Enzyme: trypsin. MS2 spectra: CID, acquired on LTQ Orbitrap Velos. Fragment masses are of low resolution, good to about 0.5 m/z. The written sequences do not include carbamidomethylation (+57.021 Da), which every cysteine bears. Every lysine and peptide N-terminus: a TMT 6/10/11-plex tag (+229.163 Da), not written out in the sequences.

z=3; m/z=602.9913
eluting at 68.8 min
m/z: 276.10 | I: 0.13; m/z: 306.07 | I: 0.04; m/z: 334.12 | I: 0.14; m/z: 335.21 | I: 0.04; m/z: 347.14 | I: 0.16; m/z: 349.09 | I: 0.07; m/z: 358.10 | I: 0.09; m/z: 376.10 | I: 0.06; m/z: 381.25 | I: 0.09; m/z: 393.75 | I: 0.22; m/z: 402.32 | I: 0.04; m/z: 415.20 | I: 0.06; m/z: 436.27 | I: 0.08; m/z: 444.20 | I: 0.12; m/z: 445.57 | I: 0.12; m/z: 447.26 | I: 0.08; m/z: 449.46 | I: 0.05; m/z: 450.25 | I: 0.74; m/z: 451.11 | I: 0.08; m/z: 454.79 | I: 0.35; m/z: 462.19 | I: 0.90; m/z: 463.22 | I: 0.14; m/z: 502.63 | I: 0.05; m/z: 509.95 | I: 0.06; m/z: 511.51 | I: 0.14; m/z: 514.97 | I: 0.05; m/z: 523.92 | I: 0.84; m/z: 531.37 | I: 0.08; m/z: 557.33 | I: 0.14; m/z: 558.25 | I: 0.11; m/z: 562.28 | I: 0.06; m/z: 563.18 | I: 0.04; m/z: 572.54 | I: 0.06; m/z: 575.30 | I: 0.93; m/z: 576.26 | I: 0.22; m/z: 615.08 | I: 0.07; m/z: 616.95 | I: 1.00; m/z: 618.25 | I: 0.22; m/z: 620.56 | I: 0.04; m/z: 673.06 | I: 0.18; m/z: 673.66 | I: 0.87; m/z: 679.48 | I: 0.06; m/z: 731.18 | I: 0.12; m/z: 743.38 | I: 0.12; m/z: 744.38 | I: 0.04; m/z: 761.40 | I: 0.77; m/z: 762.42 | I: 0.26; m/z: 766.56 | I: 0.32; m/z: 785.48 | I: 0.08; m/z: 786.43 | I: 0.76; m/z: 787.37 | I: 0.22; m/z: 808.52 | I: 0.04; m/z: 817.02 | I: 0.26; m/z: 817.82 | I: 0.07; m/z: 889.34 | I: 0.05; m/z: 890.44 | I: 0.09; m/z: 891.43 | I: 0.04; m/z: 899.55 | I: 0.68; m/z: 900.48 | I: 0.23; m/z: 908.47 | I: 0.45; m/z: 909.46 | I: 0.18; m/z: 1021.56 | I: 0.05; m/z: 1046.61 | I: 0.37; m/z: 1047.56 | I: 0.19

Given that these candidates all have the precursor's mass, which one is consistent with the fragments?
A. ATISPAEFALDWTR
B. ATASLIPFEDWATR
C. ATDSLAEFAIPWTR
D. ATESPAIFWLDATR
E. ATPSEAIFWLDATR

D
Match counts for b and y ions: 10 for A, 7 for B, 7 for C, 16 for D and 14 for E.

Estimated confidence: high, 99%
Annotation: {"616.95": "b9++", "575.30": "y5", "462.19": "y4", "673.66": "b10++", "523.92": "b8++", "761.40": "y6", "786.43": "b6", "450.25": "b7++", "899.55": "b7", "908.47": "y7", "1046.61": "b8", "454.79": "y7++", "766.56": "b12++", "762.42": "y6 iso1", "817.02": "b13++", "900.48": "b7 iso1", "393.75": "b6++", "787.37": "b6 iso1", "618.25": "b4", "576.26": "y5 iso1", "1047.56": "b8 iso1", "909.46": "y7 iso1", "347.14": "y3", "557.33": "y5-H2O", "463.22": "y4 iso1", "511.51": "y8++", "276.10": "y2", "444.20": "y4-H2O", "743.38": "y6-H2O", "731.18": "b11++", "381.25": "y6++", "890.44": "y7-H2O", "531.37": "b3", "1021.56": "y8", "514.97": "b8-H2O++", "402.32": "b2"}